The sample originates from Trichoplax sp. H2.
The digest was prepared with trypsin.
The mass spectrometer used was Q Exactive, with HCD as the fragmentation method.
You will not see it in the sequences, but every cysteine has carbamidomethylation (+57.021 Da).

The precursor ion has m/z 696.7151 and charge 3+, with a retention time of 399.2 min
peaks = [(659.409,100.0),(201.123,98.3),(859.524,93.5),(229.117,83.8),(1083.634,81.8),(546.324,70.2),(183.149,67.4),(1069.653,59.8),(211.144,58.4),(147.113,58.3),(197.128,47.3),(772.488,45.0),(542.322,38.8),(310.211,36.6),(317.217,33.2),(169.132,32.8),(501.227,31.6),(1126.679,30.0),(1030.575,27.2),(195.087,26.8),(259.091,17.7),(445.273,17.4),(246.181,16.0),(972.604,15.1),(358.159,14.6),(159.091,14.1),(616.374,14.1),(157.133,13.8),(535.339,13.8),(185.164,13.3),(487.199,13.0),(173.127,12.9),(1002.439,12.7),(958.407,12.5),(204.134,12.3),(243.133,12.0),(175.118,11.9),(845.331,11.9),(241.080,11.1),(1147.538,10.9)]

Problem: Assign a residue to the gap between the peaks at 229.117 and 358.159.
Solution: Between the peaks lies a gap of 129.042, matching glutamate (E), for which the residue mass is 129.043.

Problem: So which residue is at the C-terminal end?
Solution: Lysine, written K.

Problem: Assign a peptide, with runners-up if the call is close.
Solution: VEEELFNTGPLSILTQAVK (0.99)

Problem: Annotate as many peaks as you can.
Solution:
147.113 → y1
183.149 → internal PL-28
201.123 → a2
211.144 → internal PL
229.117 → b2
241.080 → internal EE-18
243.133 → internal EL
246.181 → y2
259.091 → internal EE
317.217 → y3
358.159 → b3
445.273 → y4
487.199 → b4
535.339 → y10^2
546.324 → y5
659.409 → y6
772.488 → y7
859.524 → y8
972.604 → y9
1002.439 → b9-17
1069.653 → y10
1126.679 → y11

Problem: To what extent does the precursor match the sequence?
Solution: We calculate m/z 696.7123, so the error is +4.0 ppm.